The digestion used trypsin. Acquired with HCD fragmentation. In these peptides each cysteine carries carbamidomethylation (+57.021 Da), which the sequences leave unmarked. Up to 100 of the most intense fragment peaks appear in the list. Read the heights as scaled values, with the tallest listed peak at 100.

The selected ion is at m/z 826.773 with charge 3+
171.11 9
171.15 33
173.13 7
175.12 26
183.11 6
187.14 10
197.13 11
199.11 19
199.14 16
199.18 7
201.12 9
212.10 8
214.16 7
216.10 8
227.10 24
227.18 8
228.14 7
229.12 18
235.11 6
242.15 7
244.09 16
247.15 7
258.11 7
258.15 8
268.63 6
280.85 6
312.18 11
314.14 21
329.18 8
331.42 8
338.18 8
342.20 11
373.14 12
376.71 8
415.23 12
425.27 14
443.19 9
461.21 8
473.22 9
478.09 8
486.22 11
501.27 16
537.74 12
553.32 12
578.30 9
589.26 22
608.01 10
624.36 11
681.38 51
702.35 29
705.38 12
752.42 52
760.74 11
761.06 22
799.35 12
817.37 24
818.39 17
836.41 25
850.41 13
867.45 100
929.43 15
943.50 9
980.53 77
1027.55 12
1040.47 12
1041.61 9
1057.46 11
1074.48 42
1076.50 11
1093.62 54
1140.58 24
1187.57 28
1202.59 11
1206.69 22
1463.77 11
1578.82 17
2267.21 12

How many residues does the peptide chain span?
22 residues.

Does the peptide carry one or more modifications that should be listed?
No, nothing to report.

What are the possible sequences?
VVPESFQLDQEILLDAGAQLHR (0.99)

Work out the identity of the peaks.
175.12 y1
312.18 y2
425.27 y3
553.32 y4
624.36 y5
681.38 y6
752.42 y7
376.71 y7(2+)
867.45 y8
980.53 y9
1093.62 y10
1206.69 y11
1463.77 y13
1578.82 y14
1027.55 y18(2+)
1140.58 y20(2+)
199.14 b2
850.41 y8-NH3
171.15 a2
197.13 internal-VP
199.11 internal-PE-CO
199.18 internal-IL-CO
201.12 internal-LD-CO
214.16 internal-QL-CO
216.10 internal-DQ-CO
227.10 internal-PE
227.18 internal-IL
229.12 internal-LD
235.11 internal-SF
242.15 internal-QL
244.09 internal-DQ
258.11 internal-QE
314.14 internal-PES
342.20 internal-LLD
373.14 internal-DQE
461.21 internal-PESF
589.26 internal-PESFQ
702.35 internal-PESFQL

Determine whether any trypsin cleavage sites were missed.
No.

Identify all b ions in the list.
b2.

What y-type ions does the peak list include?
y1, y2, y3, y4, y5, y6, y7, y8, y9, y10, y11, y13, y14, y18 and y20.